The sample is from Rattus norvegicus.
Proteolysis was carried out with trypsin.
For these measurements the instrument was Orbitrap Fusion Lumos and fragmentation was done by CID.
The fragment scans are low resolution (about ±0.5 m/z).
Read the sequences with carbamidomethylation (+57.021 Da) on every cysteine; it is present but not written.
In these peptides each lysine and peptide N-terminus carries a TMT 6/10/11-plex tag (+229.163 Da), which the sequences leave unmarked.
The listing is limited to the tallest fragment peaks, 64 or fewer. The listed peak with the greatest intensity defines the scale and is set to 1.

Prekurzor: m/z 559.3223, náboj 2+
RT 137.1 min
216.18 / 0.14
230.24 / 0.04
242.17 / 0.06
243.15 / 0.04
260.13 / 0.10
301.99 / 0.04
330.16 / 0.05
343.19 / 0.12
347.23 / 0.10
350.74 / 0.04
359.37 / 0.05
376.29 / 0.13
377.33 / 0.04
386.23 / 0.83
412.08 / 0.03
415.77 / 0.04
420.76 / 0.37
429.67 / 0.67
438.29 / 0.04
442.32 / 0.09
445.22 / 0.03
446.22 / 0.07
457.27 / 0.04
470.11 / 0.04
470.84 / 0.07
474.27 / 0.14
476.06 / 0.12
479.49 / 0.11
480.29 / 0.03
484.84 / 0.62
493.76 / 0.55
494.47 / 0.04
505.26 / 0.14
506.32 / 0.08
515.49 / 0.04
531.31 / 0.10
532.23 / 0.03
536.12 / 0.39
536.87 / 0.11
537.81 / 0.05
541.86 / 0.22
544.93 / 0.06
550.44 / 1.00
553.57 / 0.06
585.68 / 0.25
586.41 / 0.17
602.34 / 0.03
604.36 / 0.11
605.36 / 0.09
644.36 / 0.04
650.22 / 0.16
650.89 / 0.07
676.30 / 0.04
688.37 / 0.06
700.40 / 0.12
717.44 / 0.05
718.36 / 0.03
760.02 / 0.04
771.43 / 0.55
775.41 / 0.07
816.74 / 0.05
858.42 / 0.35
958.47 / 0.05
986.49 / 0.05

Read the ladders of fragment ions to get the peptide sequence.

Converting the precursor at m/z 559.3223 (2+) to neutral mass gives 1116.630 Da.

y fragments, read from the C-terminus, starting with one water and one proton (19.018):
y2 260.13: +241.11 = a gap (could be L/I + Q, in either order)
y3 347.23: +87.10 = S
y(n) 676.30: +329.07 = a stretch that the mass alone does not identify
y(n) 775.41: +99.11 = V
Spacing between the final y ion and MH+: 342.23 = L/I with the terminal +229.16

b series, read from the N-terminus, beginning at a proton (1.007):
b1 343.19: +342.18 = L/I with the terminal +229.16
b2 442.32: +99.13 = V
b4 586.41: +144.09 = a gap (could be G + S, in either order)
b5 700.40: +113.99 = N
b6 771.43: +71.03 = A
b7 858.42: +86.99 = S
b8 986.49: +128.07 = Q
End of the b ladder to MH+ - H2O: 113.14 = L/I

Sequence with mass gaps: LV(144.09 Da)NASQL. Leu and Ile weigh the same, so both are written L.

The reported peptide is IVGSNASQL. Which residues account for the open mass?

GS weighs 144.053, for the gap of 144.09.
Peptide mass: 1116.634 Da (calculated).

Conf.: 0.99
Explained peaks:
242.17,y2-H2O
260.13,y2
330.16,y3-NH3
343.19,b1
347.23,y3
442.32,b2
550.44,prec-H2O²⁺
586.41,b4
602.34,y6-NH3
676.30,y7
700.40,b5
771.43,b6
775.41,y8
858.42,b7
986.49,b8